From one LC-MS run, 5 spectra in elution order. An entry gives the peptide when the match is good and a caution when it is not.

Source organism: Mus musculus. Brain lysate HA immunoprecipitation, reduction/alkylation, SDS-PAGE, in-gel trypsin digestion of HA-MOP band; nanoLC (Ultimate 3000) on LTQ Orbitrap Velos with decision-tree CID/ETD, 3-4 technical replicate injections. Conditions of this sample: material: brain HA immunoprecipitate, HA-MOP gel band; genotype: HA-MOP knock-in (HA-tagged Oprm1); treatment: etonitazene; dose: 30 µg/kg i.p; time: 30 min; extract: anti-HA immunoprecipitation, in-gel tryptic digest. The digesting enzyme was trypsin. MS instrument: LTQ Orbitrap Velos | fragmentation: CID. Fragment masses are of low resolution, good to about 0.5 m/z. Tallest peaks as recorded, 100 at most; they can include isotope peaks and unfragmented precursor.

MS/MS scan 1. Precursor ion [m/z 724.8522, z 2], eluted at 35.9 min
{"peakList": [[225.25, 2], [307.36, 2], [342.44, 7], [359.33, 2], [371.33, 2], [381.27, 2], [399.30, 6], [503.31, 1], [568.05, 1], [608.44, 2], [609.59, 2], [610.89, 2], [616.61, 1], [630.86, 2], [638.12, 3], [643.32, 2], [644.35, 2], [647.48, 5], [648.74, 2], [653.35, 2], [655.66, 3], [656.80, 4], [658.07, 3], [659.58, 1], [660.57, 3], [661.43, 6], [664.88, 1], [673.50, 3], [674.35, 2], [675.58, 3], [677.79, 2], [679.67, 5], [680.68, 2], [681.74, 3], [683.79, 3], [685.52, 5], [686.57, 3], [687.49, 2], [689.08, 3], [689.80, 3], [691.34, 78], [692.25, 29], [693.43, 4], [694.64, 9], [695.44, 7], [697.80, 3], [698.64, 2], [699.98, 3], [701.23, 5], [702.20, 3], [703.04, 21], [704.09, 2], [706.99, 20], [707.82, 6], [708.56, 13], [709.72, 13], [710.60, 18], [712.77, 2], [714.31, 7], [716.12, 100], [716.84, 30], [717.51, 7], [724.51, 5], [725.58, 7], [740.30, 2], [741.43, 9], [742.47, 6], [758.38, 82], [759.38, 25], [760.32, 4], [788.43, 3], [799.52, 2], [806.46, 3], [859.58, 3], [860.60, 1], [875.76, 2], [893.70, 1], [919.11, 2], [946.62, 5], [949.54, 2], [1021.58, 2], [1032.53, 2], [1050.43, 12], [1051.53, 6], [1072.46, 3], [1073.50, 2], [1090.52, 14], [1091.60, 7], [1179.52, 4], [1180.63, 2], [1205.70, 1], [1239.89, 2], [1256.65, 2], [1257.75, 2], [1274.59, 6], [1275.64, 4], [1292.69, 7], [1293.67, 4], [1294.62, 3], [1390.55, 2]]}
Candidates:
#1 RLETE[Methyl]DTSGSPSR: fairly confident, 90%
Mods: methylation on E5; Precursor mass error: -0.3 ppm; Intensity explained: 54%
Fragment annotation:
mz,ion
371.33,a3
399.30,b3
503.31,y5
691.34,y7
692.25,y7 isotope
716.12,parent-H2O^2
741.43,b6-NH3
758.38,b6
759.38,b6 isotope
788.43,y8-H2O
806.46,y8
859.58,b7
860.60,b7 isotope
1050.43,y10
1051.53,y10 isotope
1072.46,b10-H2O
1090.52,b10
1091.60,b10 isotope
1179.52,y11
1180.63,y11 isotope
1292.69,y12
1293.67,y12 isotope

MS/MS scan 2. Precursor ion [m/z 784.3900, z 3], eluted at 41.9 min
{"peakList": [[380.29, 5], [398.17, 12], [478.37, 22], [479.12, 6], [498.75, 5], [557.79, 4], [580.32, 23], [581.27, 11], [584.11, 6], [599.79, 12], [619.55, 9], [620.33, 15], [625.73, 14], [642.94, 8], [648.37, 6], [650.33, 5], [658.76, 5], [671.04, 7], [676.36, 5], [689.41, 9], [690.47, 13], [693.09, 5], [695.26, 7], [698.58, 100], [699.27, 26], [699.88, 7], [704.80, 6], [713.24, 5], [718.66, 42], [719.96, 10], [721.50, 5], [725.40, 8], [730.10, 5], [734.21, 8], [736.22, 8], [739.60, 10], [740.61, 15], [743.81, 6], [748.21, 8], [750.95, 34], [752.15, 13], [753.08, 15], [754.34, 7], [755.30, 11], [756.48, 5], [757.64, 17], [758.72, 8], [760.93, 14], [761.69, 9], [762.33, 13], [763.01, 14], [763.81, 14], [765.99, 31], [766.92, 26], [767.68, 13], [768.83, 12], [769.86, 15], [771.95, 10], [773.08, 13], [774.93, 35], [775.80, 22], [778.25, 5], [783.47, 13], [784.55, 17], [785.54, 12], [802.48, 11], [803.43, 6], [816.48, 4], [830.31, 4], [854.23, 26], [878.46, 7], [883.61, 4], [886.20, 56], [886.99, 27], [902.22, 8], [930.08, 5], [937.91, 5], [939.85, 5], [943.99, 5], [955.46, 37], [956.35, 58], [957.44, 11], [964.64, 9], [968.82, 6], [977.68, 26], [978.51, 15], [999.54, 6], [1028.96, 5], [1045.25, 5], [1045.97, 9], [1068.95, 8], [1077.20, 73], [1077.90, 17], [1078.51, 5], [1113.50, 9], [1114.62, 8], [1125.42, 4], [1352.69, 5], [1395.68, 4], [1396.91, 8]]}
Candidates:
#1 TPPQRPPPQGGPGQ[Deamidated]PQGM[Oxidation]QPPGK: doubtful, 25%
#2 TPPQRPPPQ[Deamidated]GGPGQPQGM[Oxidation]QPPGK: doubtful, 25%
#3 TPPQRPPPQGGPGQPQ[Deamidated]GM[Oxidation]QPPGK: doubtful, 20%
#4 TPPQRPPPQGGPGQPQGM[Oxidation]Q[Deamidated]PPGK: doubtful, 10%
Fragment annotation, assuming the first:
mz,ion
380.29,y4-H2O
398.17,y4
478.37,y9^2
580.32,b5
581.27,b5 isotope
648.37,y13^2
698.58,b14^2
718.66,y21^3
750.95,y22^3
802.48,b16-H2O^2
886.20,y18^2
955.46,y9
964.64,y19^2
977.68,b19^2
999.54,b9
1077.20,y21^2
1113.50,b11
1114.62,b11 isotope
1352.69,y14

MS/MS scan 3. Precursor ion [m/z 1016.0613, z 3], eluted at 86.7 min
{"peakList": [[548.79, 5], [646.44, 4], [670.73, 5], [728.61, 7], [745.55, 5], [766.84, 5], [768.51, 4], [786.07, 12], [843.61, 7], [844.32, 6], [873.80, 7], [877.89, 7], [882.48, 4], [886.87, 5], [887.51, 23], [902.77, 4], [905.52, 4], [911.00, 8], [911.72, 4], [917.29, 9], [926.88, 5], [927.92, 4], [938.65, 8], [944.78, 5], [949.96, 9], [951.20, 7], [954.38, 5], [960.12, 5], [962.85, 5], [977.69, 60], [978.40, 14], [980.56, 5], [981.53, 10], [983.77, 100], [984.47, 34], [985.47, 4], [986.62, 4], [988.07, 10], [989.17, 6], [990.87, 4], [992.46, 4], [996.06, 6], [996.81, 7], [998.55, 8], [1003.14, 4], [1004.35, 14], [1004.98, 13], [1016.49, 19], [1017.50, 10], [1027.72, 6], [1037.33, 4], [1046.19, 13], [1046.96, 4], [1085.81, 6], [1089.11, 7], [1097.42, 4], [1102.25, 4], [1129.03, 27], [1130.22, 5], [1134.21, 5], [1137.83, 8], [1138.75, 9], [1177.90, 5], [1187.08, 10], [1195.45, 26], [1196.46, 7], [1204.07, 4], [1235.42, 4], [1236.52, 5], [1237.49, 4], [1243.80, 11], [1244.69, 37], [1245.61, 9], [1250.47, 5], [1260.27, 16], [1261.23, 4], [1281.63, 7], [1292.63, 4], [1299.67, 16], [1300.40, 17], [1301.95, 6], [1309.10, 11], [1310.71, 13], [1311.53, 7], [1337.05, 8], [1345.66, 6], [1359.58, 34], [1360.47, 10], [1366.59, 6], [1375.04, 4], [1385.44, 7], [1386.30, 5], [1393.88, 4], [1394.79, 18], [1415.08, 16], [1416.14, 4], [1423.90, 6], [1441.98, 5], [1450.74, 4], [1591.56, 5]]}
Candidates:
#1 VTETEDDSDSDS[Phospho]DDDEDDVHVTIGDIK: tentative, 55%
#2 VTETEDDSDS[Phospho]DSDDDEDDVHVTIGDIK: doubtful, 20%
#3 VTETEDDS[Phospho]DSDSDDDEDDVHVTIGDIK: doubtful, 10%
Fragment annotation, assuming the first:
mz,ion
646.44,y6
745.55,y7
786.07,y14^2
843.61,y15^2
882.48,y8
981.53,y9
983.77,parent-H3PO4^3
984.47,y17^2 or b18-H3PO4^2
992.46,b9
1129.03,y20^2
1243.80,y22^2
1591.56,b14

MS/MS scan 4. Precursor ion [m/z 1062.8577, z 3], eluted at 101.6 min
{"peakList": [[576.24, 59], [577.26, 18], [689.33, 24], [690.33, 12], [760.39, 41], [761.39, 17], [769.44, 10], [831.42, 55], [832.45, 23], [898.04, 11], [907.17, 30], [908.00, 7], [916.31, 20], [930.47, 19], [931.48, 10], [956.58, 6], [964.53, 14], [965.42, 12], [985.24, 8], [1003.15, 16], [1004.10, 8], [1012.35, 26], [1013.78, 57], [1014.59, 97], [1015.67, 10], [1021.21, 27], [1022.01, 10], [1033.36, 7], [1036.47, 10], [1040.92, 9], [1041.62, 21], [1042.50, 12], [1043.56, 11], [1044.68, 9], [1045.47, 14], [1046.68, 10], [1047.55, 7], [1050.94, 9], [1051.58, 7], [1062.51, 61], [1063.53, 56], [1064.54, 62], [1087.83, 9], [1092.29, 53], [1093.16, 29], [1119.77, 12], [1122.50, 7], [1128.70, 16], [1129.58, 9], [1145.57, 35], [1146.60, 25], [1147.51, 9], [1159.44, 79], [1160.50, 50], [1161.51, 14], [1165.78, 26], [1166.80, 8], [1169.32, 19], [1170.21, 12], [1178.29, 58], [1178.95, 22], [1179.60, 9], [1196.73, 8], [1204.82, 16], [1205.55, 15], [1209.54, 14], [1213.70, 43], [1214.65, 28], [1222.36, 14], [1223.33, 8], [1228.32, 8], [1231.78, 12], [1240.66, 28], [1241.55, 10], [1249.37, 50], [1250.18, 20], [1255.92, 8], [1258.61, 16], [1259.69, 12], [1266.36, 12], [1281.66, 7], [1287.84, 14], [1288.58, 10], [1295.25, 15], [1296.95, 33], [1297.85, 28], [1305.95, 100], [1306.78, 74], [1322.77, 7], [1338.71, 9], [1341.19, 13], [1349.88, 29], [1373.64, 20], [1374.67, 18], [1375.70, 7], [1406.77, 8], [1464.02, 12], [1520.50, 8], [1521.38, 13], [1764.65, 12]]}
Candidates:
#1 RSYSSSSGSLM[Oxidation]PSLENLDLSQVAAISNDLK selected as M+1: leaning, 75%
#2 RSYSSSSGSLM[Oxidation]PSLENLDLSQ[Deamidated]VAAISNDLK: doubtful, 10%
Fragment annotation, assuming the first:
mz,ion
576.24,y5
577.26,y5 isotope
689.33,y6
690.33,y6 isotope
760.39,y7
761.39,y7 isotope
831.42,y8
832.45,y8 isotope
898.04,b17-H2O^2
907.17,b17^2
930.47,y9
931.48,y9 isotope
956.58,y18-H2O^2
964.53,b18^2
1012.35,b10
1013.78,y19^2
1021.21,b19^2
1087.83,y20^2
1128.70,b21^2
1145.57,y11
1146.60,y11 isotope
1159.44,b11
1160.50,b11 isotope
1178.29,b22^2
1213.70,b23^2
1240.66,y12-H2O or b24-NH3^2
1249.37,b24^2
1258.61,y12
1305.95,b25^2
1373.64,y13
1374.67,y13 isotope
1520.50,b29^2

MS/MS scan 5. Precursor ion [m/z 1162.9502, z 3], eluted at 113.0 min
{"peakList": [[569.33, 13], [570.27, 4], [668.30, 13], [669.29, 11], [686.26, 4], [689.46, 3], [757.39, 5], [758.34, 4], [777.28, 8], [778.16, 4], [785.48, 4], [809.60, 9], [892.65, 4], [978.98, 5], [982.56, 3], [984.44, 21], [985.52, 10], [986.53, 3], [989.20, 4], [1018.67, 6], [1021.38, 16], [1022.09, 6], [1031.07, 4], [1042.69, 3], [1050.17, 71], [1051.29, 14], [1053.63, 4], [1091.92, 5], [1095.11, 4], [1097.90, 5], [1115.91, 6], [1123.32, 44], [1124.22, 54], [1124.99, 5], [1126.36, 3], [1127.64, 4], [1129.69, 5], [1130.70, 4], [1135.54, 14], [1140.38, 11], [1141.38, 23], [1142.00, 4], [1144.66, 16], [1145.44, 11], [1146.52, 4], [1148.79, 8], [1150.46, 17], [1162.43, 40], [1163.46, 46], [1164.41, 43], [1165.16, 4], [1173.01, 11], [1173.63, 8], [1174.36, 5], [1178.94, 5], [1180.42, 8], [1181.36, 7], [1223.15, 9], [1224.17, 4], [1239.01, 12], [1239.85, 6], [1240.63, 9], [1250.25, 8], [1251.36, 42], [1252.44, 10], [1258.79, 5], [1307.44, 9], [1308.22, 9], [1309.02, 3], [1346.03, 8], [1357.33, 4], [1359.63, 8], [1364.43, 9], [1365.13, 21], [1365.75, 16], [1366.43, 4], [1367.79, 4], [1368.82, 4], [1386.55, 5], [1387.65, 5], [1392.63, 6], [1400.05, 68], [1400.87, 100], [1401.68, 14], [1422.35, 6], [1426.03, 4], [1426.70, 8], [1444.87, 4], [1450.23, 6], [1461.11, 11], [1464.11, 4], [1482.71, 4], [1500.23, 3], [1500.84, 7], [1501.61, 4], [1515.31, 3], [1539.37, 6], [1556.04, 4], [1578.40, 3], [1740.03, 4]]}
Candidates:
#1 QNLMTVANLGVVFGPTLLRPQ[Deamidated]EETVAAIM[Oxidation]DIK selected as M+1: fairly confident, 90%
Mods: deamidation on Q21 and oxidation on M29; Intensity explained: 30%
Fragment annotation:
mz,ion
777.28,y7
778.16,y7 isotope
809.60,y14^2 or y22-H2O^3
1021.38,y18^2
1042.69,b10
1050.17,y19^2
1123.32,y20^2
1126.36,b21^2
1141.38,b11
1173.01,y21^2
1223.15,y22^2
1240.63,b12
1251.36,y23^2
1365.13,y25^2
1400.05,y26^2
1426.70,b14-H2O or b27^2